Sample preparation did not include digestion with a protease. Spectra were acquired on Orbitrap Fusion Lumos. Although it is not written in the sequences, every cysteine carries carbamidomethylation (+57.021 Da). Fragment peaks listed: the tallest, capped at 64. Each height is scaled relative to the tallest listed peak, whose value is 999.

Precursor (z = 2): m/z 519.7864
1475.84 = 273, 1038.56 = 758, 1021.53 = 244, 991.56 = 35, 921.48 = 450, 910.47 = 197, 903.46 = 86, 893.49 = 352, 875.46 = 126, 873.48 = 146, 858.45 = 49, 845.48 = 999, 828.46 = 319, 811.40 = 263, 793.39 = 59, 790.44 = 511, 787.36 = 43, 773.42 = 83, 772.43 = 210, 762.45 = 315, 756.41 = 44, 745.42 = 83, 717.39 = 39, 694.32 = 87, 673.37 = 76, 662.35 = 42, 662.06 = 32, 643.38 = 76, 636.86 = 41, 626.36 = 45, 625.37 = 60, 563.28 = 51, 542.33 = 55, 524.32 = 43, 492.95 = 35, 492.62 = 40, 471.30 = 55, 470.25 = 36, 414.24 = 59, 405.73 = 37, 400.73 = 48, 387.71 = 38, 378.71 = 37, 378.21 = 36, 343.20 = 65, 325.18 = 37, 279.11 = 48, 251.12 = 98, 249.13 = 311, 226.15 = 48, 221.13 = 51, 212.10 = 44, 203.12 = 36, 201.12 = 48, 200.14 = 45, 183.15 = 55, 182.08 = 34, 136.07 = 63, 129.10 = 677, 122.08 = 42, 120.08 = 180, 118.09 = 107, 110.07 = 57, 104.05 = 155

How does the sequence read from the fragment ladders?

For precursor m/z 519.7864 and charge 2+: neutral mass 1037.558 Da.

We read the y series from the C-terminus, starting from water plus a proton (19.018):
y1 118.09: +99.07 = V
y2 249.13: +131.04 = M
y ion 811.40: +562.27 = a gap, left open
y ion 910.47: +99.07 = V
Last y ion to MH+: 128.10 = K

b ladder as read from the N-terminus, with a proton (1.007) as the base:
b ion 343.20: +342.19 = maybe R + W; order not shown
b ion 471.30: +128.10 = K
b ion 542.33: +71.03 = A
b ion 643.38: +101.05 = T
b ion 790.44: +147.06 = F
b ion 921.48: +131.04 = M
From the last b ion up to MH+ less water: 99.07 = V

Joining the ladders at b 343.20 and y 811.40: 115.03 = D

It matches KVDKATFMV, which is 1037.558 Da by calculation.

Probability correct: 0.99
Peak assignments: p (1038.56), b7 (790.44), b8 (921.48), a8 (893.49), a7 (762.45), y2 (249.13), y7 (811.40), b7-H2O (772.43), y8 (910.47), imm F (120.08), imm M (104.05), y1 (118.09), b7-NH3 (773.42), b6 (643.38), b3 (343.20), b6-H2O (625.37), y7-H2O (793.39), b5 (542.33), b4 (471.30), b5-H2O (524.32), b3-H2O (325.18)